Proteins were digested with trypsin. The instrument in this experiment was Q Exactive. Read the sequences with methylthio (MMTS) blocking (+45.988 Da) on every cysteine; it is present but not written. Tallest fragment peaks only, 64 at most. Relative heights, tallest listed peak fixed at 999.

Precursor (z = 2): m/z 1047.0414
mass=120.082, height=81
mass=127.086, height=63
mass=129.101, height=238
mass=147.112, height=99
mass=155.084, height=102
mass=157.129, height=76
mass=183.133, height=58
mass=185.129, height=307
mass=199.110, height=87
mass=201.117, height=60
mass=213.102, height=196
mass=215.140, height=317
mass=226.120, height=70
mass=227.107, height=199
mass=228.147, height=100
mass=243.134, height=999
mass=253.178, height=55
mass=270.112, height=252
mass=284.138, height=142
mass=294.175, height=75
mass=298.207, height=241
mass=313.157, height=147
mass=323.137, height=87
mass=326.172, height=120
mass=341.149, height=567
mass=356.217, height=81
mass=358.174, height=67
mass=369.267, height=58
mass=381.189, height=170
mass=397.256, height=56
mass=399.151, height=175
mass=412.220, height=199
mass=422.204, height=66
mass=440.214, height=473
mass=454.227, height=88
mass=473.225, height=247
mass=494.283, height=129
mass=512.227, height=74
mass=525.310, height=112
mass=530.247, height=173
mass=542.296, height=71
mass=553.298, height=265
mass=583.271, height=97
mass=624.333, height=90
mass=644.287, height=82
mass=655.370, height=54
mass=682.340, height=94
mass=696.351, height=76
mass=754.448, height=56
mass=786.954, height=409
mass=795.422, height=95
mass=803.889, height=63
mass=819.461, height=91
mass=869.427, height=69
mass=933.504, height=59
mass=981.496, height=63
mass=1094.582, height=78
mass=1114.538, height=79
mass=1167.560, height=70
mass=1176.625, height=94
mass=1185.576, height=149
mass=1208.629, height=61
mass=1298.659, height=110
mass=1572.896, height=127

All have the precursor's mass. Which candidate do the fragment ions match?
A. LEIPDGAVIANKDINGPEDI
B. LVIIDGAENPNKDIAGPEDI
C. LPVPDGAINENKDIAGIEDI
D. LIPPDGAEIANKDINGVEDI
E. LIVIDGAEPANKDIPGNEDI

LEIPDGAVIANKDINGPEDI, candidate A. Counting the matched b and y ions gives 11 for A, 3 for B, 2 for C, 1 for D and 4 for E.

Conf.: 0.99
Assigned peaks:
m/z 243.134: b2
m/z 440.214: internal-PDGAV
m/z 215.140: a2
m/z 553.298: internal-PDGAVI
m/z 473.225: y4
m/z 399.151: internal-GPED
m/z 530.247: y5
m/z 1185.576: y11
m/z 326.172: internal-IPD
m/z 1298.659: y12
m/z 795.422: b8
m/z 644.287: y6
m/z 356.217: b3
m/z 1114.538: y10
m/z 696.351: b7
m/z 1167.560: y11-H2O
m/z 358.174: internal-NKD
m/z 981.496: b19++